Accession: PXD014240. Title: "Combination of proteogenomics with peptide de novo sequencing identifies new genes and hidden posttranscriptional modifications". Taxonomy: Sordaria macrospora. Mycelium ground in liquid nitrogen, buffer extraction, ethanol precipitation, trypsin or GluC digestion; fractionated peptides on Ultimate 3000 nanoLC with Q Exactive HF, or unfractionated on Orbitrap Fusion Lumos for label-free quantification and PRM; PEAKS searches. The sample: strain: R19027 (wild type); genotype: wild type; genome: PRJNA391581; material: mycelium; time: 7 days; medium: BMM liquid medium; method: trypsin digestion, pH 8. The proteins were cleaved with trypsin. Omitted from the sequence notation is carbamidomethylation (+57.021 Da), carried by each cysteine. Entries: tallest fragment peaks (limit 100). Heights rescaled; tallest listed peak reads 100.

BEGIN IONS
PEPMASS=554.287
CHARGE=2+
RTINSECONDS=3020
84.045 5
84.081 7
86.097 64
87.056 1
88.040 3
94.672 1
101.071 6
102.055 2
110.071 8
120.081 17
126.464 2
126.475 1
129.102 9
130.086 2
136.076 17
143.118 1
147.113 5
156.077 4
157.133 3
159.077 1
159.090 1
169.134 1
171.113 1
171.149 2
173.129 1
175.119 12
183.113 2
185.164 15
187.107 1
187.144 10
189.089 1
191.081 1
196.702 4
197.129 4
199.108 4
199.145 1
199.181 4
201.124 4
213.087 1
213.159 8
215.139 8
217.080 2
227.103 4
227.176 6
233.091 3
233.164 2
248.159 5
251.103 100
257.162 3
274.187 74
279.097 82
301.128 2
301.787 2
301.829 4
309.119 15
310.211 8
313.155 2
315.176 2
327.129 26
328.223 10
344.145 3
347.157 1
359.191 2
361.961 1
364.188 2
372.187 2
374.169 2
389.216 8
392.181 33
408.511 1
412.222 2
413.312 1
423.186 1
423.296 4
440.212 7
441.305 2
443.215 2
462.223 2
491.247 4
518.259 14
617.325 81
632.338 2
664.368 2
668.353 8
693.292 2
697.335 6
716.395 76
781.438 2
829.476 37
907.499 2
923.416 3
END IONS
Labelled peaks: 251.103 a2, 279.097 b2, 617.325 y5, 716.395 y6, 274.187 y2, 86.097 Imm-L/I, 829.476 y7, 392.181 b3, 136.076 Imm-Y, 185.164 LV-CO internal, 518.259 y4, 175.119 y1, 389.216 y3, 213.159 LV internal, 84.045 Imm-E-H2O, 491.247 b4, 344.145 VED internal, 88.040 a1, 257.162 y2-NH3, 374.169 b3-H2O, 443.215 VVED internal, 102.055 Imm-E, 364.188 a3, 372.187 y3-NH3, 171.149 VV-CO internal, 199.145 VV internal
First choice: DYLVVEDVR (99%)
PTMs: none
Theoretical neutral mass: 1106.5608 Da
Share of listed intensity explained: 71%
Bond coverage: 7 of 8
Protein's organism: Sordaria macrospora